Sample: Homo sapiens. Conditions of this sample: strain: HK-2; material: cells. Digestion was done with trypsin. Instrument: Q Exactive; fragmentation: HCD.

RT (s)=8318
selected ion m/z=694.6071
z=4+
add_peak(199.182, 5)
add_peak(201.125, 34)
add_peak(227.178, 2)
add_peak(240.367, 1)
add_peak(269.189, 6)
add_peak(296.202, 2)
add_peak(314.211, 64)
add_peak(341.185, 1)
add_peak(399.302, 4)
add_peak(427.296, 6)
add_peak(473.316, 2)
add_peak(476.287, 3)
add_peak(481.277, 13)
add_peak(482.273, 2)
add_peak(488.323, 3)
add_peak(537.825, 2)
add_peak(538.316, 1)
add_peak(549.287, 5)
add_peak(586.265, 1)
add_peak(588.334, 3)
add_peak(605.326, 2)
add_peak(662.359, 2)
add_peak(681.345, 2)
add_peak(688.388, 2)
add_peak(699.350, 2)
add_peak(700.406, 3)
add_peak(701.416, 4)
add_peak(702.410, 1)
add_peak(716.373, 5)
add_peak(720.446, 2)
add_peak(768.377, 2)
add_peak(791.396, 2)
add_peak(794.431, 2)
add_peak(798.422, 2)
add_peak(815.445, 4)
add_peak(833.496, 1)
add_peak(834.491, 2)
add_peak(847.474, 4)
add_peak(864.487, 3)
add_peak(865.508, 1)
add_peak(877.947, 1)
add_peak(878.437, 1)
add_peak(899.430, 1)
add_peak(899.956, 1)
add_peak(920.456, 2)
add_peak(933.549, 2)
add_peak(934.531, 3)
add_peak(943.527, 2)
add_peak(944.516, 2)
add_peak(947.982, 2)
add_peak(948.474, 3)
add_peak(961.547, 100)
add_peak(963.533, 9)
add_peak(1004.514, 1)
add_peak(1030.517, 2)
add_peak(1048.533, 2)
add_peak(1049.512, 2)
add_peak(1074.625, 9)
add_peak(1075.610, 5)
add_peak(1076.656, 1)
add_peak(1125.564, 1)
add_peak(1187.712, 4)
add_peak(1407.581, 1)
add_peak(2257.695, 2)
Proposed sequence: KFVIPDFMSFTSHIDELYESAKK(carb)
Reliability: very low, 25%
Next best: KFVIPDFMSFTSHIDELYESAK(carb)K - very low, 15%
Peak labels under the best match:
476.287	y4
488.323	b4
605.326	y5
700.406	b6
768.377	y6
847.474	b7
899.430	y15++
1004.514	b17++
1048.533	b9-NH3
1125.564	y9